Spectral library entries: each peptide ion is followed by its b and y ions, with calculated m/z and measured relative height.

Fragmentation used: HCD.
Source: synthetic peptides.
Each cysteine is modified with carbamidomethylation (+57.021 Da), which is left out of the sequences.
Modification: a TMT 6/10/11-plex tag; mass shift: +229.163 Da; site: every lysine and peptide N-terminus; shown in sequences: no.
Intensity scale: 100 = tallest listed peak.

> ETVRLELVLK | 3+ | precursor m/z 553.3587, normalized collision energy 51
358.219	32	b4 2+
359.213	59	b1
376.276	78	y1
414.761	6	b5 2+
460.260	100	b2
479.282	39	b6 2+
489.360	69	y2
535.824	10	b7 2+
559.329	45	b3
585.358	3	b8 2+
588.428	27	y3
701.512	9	y4
715.430	7	b4
828.514	3	b5
830.555	5	y5
957.557	12	b6
1070.641	5	b7

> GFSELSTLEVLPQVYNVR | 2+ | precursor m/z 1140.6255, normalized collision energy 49
175.119	35	y1
274.187	7	y2
287.192	60	b1
388.230	5	y3
434.260	40	b2
521.292	41	b3
551.294	6	y4
650.335	100	b4
763.419	37	b5
778.421	2	y6
850.451	28	b6
875.473	11	y7
951.498	22	b7
988.557	3	y8
1064.583	8	b8
1087.626	4	y9
1193.625	14	b9

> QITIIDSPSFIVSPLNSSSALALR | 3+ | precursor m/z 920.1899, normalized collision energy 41
120.081	71	Imm-F
175.119	42	y1
288.203	8	y2
358.229	28	b1
359.240	9	y3
471.313	28	b2
543.361	5	y5
572.361	62	b3
630.393	7	y6
685.445	100	b4
717.425	13	y7
798.529	55	b5
804.457	16	y8
913.556	87	b6
918.500	28	y9
1000.588	54	b7
1031.584	15	y10
1128.637	75	y11
1184.672	8	b9
1215.669	51	y12
1314.738	35	y13
1331.741	6	b10
1427.822	6	y14

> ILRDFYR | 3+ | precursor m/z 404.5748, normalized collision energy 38
175.119	76	y1
306.723	16	b3 2+
338.182	40	y2
343.254	90	b1
364.237	100	b4 2+
378.693	4	y5 2+
435.235	24	y6 2+
437.771	18	b5 2+
456.338	31	b2
485.251	64	y3
600.278	40	y4
727.466	1	b4
874.535	1	b5

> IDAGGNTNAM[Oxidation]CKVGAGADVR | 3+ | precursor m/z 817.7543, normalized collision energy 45
175.119	33	y1
274.187	100	y2
343.254	10	b1
389.214	1	y3
458.281	30	b2
517.273	2	y5
529.318	6	b3
551.333	2	y9 2+
586.340	7	b4
588.310	2	y6
643.361	9	b5
645.331	7	y7
744.400	4	y8
757.404	10	b6
858.452	4	b7
972.495	7	b8
1043.532	4	b9
1101.658	1	y9
1261.688	1	y10

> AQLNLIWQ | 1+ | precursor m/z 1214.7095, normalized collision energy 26
301.207	2	b1
333.156	1	y2
429.266	6	b2
542.350	8	b3
656.393	18	b4
769.477	45	b5
882.561	100	b6
1068.640	40	b7

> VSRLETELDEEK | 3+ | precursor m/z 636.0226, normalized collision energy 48
253.163	4	y2 2+
286.690	40	b3 2+
329.239	80	b1
376.276	100	y1
407.753	26	b5 2+
416.271	36	b2
458.277	8	b6 2+
505.318	34	y2
522.798	27	b7 2+
572.372	11	b3
579.340	5	b8 2+
634.361	38	y3
636.854	33	b9 2+
701.375	6	b10 2+
749.388	27	y4
814.498	7	b5
862.472	13	y5
991.515	4	y6
1044.589	9	b7
1272.700	13	b9

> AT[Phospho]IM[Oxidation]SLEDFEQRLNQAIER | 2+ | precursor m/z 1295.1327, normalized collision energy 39
175.119	100	y1
301.207	48	b1
304.162	13	y2
417.246	8	y3
482.221	9	b2
488.283	17	y4
564.318	25	y9 2+
595.305	5	b3
616.341	12	y5
702.373	82	y11 2+
730.384	17	y6
759.887	22	y12 2+
824.408	5	y13 2+
843.468	26	y7
880.950	16	y14 2+
924.466	16	y15 2+
999.569	5	y8
1054.526	6	y17 2+
1127.628	30	y9
1403.739	22	y11

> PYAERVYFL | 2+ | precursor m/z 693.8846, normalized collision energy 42
132.102	9	y1
279.170	45	y2
327.223	5	b1
423.737	97	b5 2+
442.234	2	y3
473.271	15	b6 2+
490.286	72	b2
541.302	14	y4
554.803	15	b7 2+
561.323	100	b3
628.337	9	b8 2+
690.366	66	b4
697.403	42	y5
826.446	8	y6
846.467	3	b5
897.483	17	y7
1060.546	20	y8